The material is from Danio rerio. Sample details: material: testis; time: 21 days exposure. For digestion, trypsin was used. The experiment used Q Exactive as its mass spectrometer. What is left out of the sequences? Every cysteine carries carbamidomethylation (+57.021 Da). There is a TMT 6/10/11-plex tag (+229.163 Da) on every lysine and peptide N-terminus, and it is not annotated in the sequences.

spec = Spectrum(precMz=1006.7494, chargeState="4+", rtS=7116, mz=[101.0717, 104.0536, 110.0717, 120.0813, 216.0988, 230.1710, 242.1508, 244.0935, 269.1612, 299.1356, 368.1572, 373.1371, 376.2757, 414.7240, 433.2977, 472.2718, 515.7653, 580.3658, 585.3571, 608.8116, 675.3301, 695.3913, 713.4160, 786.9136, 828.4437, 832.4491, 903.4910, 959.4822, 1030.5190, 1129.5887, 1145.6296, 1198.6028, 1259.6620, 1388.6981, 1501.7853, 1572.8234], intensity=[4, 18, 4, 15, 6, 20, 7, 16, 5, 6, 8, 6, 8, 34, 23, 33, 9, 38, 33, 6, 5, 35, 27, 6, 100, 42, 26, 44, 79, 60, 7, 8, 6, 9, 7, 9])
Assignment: NQLQDMAVSTGGTVFGDEAMGLALEDIQAHDFGK
Certainty: 99%
Mods: only the fixed ones | Formula: C168[13C]8H277N43[15N]2O58S2 | Precursor error: -1.9 ppm | Matched intensity: 90% | Cleavages seen: 17 of 33 | Source protein: 60 kDa heat shock protein, mitochondrial (hspd1, Q803B0) | Species: Danio rerio | Residues whose order the peaks leave open: N1-Q2, S9-L22, D26-Q28
Labelled peaks: b(5) (828.44) | b(7) (1030.52) | b(8) (1129.59) | b(6) (959.48) | y(5) (832.45) | y(3) (580.37) | y(4) (695.39) | b(3) (585.36) | b(2) (472.27) | b(4) (713.42) | y(6) (903.49) | y(2) (433.30) | cleaved tag (230.17) | M immonium (104.05) | int. QD (244.09) | F immonium (120.08) | y(12) (1572.82) | y(10) (1388.70) | y(1) (376.28) | b(9)-H2O (1198.60) | int. QL (242.15) | y(11) (1501.79) | y(9) (1259.66) | int. GDEA (373.14) | y(12)++ (786.91) | int. TGG (216.10) | H immonium (110.07) | Q immonium (101.07)